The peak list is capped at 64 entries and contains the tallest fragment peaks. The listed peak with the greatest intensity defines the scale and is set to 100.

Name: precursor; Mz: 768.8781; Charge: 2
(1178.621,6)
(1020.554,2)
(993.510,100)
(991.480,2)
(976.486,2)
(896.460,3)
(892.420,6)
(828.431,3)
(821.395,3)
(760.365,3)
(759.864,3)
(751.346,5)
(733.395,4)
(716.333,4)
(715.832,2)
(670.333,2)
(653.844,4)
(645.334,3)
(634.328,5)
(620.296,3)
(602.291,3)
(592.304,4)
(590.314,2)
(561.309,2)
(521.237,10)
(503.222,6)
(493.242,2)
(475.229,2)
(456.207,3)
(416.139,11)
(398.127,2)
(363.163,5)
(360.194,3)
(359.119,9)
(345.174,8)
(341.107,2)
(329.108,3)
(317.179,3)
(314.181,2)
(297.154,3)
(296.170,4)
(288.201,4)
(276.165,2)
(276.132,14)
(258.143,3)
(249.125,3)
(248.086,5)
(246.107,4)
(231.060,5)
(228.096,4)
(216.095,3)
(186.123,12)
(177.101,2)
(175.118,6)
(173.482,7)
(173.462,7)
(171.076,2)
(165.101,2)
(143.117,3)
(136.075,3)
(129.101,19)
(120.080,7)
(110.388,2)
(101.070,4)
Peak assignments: 101.07 [imm Q] | 136.08 [imm Y] | 175.12 [y1] | 186.12 [GK internal] | 231.06 [b2] | 314.18 [QGK internal] | 341.11 [b3-H2O] | 359.12 [b3] | 398.13 [b4-H2O] | 416.14 [b4] | 521.24 [y4] | 561.31 [y9^2] | 634.33 [y5] | 645.33 [y11-NH3^2] | 653.84 [y11^2] | 733.40 [y6] | 759.86 [precursor-H2O^2] | 760.37 [precursor-NH3^2] | 896.46 [y7] | 976.49 [y8-NH3] | 993.51 [y8] | 1178.62 [y10]
Putative peptide: DDQGKPYVLSC(+57.02)VR - 99%
Mods: carbamidomethylation on C11
Mass error: +0.9 ppm
Share of listed intensity explained: 53%
Taxon: Labeo rohita
Measured neutral mass: 1535.742 Da
Residues the ladder does not order: S10-V12

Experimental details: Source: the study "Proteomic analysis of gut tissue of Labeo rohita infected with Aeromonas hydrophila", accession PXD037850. Species: Labeo rohita. Sample conditions: material: intestine tissue; treatment: vehicle (PBS injection); time: 48 hours post infection. Peptides were generated by digestion with trypsin. MS2 spectra: HCD, acquired on Orbitrap Fusion.